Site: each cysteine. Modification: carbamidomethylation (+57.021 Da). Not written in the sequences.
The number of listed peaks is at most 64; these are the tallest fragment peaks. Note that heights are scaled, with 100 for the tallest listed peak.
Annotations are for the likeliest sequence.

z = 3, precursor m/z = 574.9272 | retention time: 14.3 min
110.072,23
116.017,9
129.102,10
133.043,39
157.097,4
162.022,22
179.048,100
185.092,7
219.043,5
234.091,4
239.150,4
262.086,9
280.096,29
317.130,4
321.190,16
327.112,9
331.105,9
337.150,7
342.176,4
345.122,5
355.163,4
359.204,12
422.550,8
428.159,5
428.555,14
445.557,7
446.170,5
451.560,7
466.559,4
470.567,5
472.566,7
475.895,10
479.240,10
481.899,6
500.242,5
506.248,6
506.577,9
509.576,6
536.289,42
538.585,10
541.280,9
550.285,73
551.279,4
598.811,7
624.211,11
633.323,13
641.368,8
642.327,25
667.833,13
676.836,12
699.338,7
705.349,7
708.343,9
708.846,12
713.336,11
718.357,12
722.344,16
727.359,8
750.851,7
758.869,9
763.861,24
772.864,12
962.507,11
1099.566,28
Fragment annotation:
* 110.072 = H immonium
* 133.043 = C(cam) immonium
* 157.097 = int. PS-CO
* 179.048 = y(1)
* 185.092 = int. PS
* 239.150 = b(2)-NH3
* 262.086 = y(2)-H2O
* 280.096 = y(2)
* 321.190 = b(6)++
* 327.112 = int. PSC-H2O
* 345.122 = int. PSC
* 446.170 = int. PSCT
* 541.280 = b(10)-H2O++
* 550.285 = b(10)++
* 598.811 = b(11)++
* 624.211 = y(5)
* 633.323 = b(12)-H2O++
* 641.368 = b(6)
* 642.327 = b(12)++
* 713.336 = b(13)-H2O++
* 722.344 = b(13)++
* 763.861 = b(14)-H2O++
* 772.864 = b(14)++
* 962.507 = b(9)
* 1099.566 = b(10)
Candidate sequences:
1) VRAKADSAYHPSCTC - 0.99
Calculated mass: 1721.7614 Da
Precursor mass error: -0.9 ppm
Intensity explained: 58%
Source protein: Choline dehydrogenase, mitochondrial (CHDH, Q8NE62)
Order not shown by the fragments: V1-D6, S7-Y9

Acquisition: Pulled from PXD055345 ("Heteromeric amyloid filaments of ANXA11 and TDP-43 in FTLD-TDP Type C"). The sample was prepared from Homo sapiens. The sample: material: prefrontal cortex, sarkosyl-insoluble filament extract; clinical group: FTLD-TDP type C; extract: sarkosyl-insoluble, chymotrypsin digest; fraction: 3. The peptides result from digestion with chymotrypsin. Instrument = Q Exactive Plus; fragmentation = HCD.